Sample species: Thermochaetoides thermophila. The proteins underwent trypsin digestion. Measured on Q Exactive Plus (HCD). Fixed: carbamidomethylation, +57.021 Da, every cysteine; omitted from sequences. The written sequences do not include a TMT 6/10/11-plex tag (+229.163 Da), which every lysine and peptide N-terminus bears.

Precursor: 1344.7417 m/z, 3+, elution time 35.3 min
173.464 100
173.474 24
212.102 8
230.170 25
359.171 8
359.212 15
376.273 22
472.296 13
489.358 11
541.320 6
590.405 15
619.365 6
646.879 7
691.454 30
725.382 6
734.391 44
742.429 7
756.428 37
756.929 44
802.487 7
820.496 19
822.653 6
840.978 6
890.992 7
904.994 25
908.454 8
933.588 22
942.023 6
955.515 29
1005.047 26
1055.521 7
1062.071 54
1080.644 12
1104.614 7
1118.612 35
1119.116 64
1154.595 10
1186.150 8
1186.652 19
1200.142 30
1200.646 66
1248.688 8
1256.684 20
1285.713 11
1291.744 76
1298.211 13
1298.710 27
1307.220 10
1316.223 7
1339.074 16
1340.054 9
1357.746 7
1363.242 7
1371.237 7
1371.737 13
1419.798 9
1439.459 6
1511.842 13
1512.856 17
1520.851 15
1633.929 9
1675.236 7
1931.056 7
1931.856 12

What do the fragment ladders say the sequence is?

Precursor: m/z 1344.7417; charge: 3+; neutral mass: 4031.203 Da.

y ladder, read from the C-terminal end, beginning with water plus a proton (19.018):
y1 376.273: +357.255 = K(+229.16)
y2 489.358: +113.085 = L/I
y3 590.405: +101.047 = T
y4 691.454: +101.049 = T
y5 820.496: +129.042 = E
y6 933.588: +113.092 = L/I
y7 1080.644: +147.056 = F
y9 1291.744: +211.100 = a gap that fits N + P (order open)
y10 1419.798: +128.054 = Q
y11 1520.851: +101.053 = T
y12 1633.929: +113.078 = L/I
Beyond the last y ion, up to the whole peptide (MH+): 2398.28 = unidentified residues

b ladder from the N-terminus, baseline proton = 1.007:
b1 359.212: +358.205 = E with the terminal +229.16
b2 472.296: +113.084 = L/I
b3 619.365: +147.069 = F
b4 734.391: +115.026 = D
b6 908.454: +174.063 = perhaps S + S
b7 1055.521: +147.067 = F
b8 1154.595: +99.074 = V
b9 1511.842: +357.247 = K(+229.16)

Joining the ladders at b 1511.842 and y 1633.929: 887.45 = unidentified residues

Partial sequence: ELFD<174.063>FVK<887.45>LTQ<211.100>FLETTLK. Mass does not tell L from I, so L stands for either.

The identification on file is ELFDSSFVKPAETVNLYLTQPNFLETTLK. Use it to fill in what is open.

174.063 Da is SS, whose residues add up to 174.064.
887.45 Da is PAETVNLY, whose residues add up to 887.439.
211.100 Da is PN, whose residues add up to 211.096.
Whole peptide: calculated 4031.212 Da, measured 4031.203.

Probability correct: 99%
Peak assignments: y9 1291.744, b17 2+ isotope 1200.646, b16 2+ isotope 1119.116, b15 2+ 1062.071, b4 734.391, b9 2+ isotope 756.929, b9 2+ 756.428, b16 2+ 1118.612, y4 691.454, b17 2+ 1200.142, b13 2+ 955.515, b19-NH3 2+ 1298.710, b14 2+ 1005.047, intact tag 230.170, b12 2+ 904.994, y1 376.273, y6 933.588, b18 2+ 1256.684, y5 820.496, b9 isotope 1512.856, precursor-NH3 3+ 1339.074, b1 359.212, y3 590.405, y11 1520.851, b2 472.296, b19-H2O 2+ 1298.211, b9 1511.842, b20 2+ isotope 1371.737, y7 1080.644, y2 489.358, b8 1154.595, b19 2+ 1307.220, y10 1419.798, y12 1633.929, int(PNF) 359.171, b6 908.454, int(PN) 212.102, b7 1055.521, y5-H2O 802.487, b20 2+ 1371.237, b3 619.365